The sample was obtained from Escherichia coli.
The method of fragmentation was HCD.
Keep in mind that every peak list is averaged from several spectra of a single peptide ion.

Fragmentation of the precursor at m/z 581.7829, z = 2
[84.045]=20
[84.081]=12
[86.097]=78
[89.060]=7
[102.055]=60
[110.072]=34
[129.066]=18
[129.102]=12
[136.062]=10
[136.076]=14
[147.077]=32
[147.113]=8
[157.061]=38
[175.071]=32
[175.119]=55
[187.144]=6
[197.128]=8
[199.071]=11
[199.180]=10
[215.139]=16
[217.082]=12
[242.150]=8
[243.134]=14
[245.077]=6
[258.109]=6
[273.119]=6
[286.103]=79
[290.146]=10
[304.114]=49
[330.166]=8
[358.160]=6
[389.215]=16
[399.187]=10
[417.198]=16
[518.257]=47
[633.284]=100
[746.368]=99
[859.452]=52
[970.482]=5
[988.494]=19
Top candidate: SSELLDEVDR
Match confidence: almost certain
Elemental formula: C47H79N13O21
Share of listed intensity explained: 85%
Bond coverage: 8 of 9
Peaks accounted for: {"imm E-H2O": 84.045, "imm L/I": 86.097, "imm E": 102.055, "a_2": 147.077, "b_2-H2O": 157.061, "b_2": 175.071, "y_1": 175.119, "internal SE-H2O": 199.071, "internal EL-CO": 215.139, "internal SE": 217.082, "internal EL": 243.134, "internal DE": 245.077, "y_2-NH3": 273.119, "b_3-H2O": 286.103, "y_2": 290.146, "b_3": 304.114, "internal SEL": 330.166, "internal LDE": 358.160, "y_3": 389.215, "b_4-H2O": 399.187, "b_4": 417.198, "y_4": 518.257, "y_5": 633.284, "y_6": 746.368, "y_7": 859.452, "y_8-H2O": 970.482, "y_8": 988.494}